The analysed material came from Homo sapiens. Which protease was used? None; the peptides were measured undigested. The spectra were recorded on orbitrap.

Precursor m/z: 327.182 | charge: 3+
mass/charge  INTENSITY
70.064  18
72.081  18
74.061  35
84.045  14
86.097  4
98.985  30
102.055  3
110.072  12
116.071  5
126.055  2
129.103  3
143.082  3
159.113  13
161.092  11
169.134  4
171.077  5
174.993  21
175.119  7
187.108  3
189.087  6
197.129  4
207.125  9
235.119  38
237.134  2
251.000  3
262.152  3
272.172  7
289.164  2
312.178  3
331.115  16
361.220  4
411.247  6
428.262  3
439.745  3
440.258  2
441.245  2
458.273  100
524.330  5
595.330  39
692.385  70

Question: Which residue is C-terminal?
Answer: Arginine, R.

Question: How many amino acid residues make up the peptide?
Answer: 9 residues.

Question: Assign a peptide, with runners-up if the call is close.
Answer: TSVPHPVSR
Probability: 0.99

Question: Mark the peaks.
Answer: P immonium 70.064, V immonium 72.081, a(1) 74.061, H immonium 110.072, internal SV-CO 159.113, a(2) 161.092, internal VP-CO 169.134, b(2)-H2O 171.077, y(1) 175.119, internal SV 187.108, b(2) 189.087, internal VP 197.129, internal PH-CO 207.125, internal PH 235.119, y(2) 262.152, y(5)-H2O++ 289.164, y(3) 361.220, y(8)++ 439.745, y(4)-H2O 440.258, y(4)-NH3 441.245, y(4) 458.273, y(5) 595.330, y(6) 692.385

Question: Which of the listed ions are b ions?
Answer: b2.

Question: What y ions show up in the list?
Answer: y1, y2, y3, y4, y5, y6 and y8.

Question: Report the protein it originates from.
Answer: Aurora kinase A (AURKA, O14965), residues 82 to 90.

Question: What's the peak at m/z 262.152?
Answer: The identity of the m/z 262.152 peak is y(2): the last 2 residues (SR), charge 1+.